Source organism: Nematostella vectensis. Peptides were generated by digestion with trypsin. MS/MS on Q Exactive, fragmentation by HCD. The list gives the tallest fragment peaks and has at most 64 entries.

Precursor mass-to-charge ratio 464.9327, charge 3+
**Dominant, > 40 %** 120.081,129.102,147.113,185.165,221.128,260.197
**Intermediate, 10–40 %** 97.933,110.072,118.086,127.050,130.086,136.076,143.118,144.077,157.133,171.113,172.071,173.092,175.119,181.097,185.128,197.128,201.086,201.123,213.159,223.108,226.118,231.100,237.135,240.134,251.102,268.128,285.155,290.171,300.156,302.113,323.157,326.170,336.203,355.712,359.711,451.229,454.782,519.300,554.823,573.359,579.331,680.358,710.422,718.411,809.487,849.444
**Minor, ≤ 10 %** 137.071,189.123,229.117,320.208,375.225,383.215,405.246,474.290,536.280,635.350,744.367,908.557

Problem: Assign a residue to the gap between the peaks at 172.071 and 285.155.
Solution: The observed gap, 113.084, agrees with the residue mass of leucine or isoleucine (L/I), 113.084.

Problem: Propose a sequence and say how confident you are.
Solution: NGLAEVVHVVDLK
Match confidence: very strong, 99%

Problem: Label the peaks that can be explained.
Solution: {"110.072": "H immonium", "129.102": "y(1)-H2O", "130.086": "y(1)-NH3", "144.077": "a(2)", "147.113": "y(1)", "172.071": "b(2)", "260.197": "y(2)", "268.128": "b(3)-NH3", "285.155": "b(3)", "300.156": "int. AEV", "336.203": "int. VVH", "355.712": "y(6)++", "375.225": "y(3)", "405.246": "y(7)++", "451.229": "int. HVVD", "454.782": "y(8)++", "474.290": "y(4)", "519.300": "y(9)++", "554.823": "y(10)++", "573.359": "y(5)", "710.422": "y(6)", "809.487": "y(7)", "908.557": "y(8)"}

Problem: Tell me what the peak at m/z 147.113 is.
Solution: You are looking at y(1) at m/z 147.113, which corresponds to the last residue (K), charge 1+.